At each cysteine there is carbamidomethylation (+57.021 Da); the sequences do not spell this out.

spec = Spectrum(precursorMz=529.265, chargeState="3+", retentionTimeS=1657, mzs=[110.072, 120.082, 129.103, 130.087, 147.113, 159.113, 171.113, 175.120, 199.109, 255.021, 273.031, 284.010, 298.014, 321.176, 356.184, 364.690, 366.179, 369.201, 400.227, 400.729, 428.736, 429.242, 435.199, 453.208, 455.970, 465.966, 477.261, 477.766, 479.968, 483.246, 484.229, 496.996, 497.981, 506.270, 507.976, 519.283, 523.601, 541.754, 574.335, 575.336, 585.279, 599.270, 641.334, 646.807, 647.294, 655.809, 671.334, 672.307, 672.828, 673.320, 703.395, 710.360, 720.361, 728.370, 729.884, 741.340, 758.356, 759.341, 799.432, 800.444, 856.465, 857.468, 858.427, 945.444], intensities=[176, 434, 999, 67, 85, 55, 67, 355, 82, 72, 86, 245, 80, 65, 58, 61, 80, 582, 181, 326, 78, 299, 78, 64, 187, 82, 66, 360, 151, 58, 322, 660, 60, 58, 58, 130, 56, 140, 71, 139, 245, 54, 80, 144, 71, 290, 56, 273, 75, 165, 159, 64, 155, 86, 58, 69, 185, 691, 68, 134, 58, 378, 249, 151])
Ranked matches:
1. FKLDHSVSSTN(deam)GHR (confident, 99%)
Monoisotopic mass: 1584.7645 Da; Protein match: E3 ubiquitin-protein ligase COP1 (COP1, Q8NHY2); Taxon: Homo sapiens; Precursor neutral mass: 1584.773 Da
Interpreted peaks: 759.341 [y7+]; 369.201 [y3+]; 120.082 [Imm-F]; 175.120 [y1+]; 484.229 [y4+]; 655.809 [y12++]; 672.307 [y6+]; 585.279 [y5+]; 110.072 [Imm-H]; 945.444 [y9+]; 646.807 [y12-H2O++]; 541.754 [y10++]; 728.370 [b6+]; 641.334 [b5+]; 366.179 [int LDH]; 647.294 [y12-NH3++]; 741.340 [y7-H2O+]; 321.176 [b5++]; 453.208 [int LDHS]; 710.360 [b6-H2O+]; 364.690 [b6++]; 356.184 [b6-NH3++]; 599.270 [y11++]

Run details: The specimen is from Homo sapiens. enzyme=trypsin. Fragmentation = HCD.